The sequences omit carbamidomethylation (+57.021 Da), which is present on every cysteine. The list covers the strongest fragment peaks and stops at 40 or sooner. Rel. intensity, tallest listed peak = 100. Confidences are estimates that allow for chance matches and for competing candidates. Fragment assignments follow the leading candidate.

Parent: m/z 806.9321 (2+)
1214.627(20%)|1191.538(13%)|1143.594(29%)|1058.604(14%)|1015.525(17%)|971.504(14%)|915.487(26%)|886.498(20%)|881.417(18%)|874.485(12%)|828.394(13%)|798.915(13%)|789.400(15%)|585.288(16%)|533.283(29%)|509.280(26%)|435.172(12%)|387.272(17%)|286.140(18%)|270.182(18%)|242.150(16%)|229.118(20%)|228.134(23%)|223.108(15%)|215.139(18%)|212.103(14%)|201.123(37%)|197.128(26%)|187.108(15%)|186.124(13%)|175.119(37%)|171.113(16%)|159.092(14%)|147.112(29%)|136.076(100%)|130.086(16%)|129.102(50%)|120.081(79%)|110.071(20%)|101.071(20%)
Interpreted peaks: 129.102 -> y1-H2O, 201.123 -> a2, 147.112 -> y1, 915.487 -> y9, 229.118 -> b2, 101.071 -> Imm-Q, 286.140 -> b3, 130.086 -> y1-NH3, 585.288 -> b6
Leading candidate: DIGADLIEAALAANQK - 90%
Monoisotopic mass: 1611.8468 Da
Explained intensity: 25%
Bonds covered: 5 of 15
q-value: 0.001
Neutral mass: 1611.850 Da

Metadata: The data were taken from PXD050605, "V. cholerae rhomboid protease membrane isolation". The biological material was derived from Vibrio cholerae O1 biovar El Tor str. N16961. Experimental condition: strain: N16961; material: membrane fraction; fraction: gel band 10. The proteins were cleaved with trypsin. Instrument | Orbitrap Fusion Lumos.